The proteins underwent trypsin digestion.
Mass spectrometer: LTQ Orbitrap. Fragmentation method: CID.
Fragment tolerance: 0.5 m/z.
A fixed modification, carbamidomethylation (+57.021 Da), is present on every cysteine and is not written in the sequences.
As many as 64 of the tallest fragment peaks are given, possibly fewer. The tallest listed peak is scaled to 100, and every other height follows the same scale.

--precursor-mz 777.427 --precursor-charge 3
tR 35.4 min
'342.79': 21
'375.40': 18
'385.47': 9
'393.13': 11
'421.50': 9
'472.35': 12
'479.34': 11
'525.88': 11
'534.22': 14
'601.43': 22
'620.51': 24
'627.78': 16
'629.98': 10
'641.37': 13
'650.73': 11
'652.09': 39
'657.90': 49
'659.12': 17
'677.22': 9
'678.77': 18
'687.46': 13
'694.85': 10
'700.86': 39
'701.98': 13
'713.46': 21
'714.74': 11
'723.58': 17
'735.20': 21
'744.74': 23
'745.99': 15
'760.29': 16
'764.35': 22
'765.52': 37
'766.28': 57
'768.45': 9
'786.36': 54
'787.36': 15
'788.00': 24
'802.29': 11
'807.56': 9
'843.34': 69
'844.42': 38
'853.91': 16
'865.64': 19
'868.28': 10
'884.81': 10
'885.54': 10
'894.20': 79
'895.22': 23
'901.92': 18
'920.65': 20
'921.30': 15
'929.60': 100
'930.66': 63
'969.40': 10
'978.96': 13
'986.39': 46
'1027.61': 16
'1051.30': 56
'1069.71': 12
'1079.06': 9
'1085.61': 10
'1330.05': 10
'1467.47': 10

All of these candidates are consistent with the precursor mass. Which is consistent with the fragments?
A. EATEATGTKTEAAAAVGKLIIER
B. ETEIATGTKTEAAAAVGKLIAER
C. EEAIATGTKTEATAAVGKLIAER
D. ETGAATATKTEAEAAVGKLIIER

Candidate B. Matching b and y ions: 4 for A, 18 for B, 12 for C and 5 for D.

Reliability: secure, 99%
Explained peaks: y3 at 375.40; y5 at 601.43; y20+++ at 657.90; y14++ or y21+++ at 700.86; b15++ at 723.58; y7-H2O at 768.45; y7 at 786.36; y7 isotope at 787.36; y17++ at 843.34; b18++ at 865.64; y8 at 885.54; y18++ at 894.20; y19++ at 929.60; b20++ at 978.96; y20++ at 986.39; y10 at 1027.61; b22-H2O++ at 1069.71; b22++ at 1079.06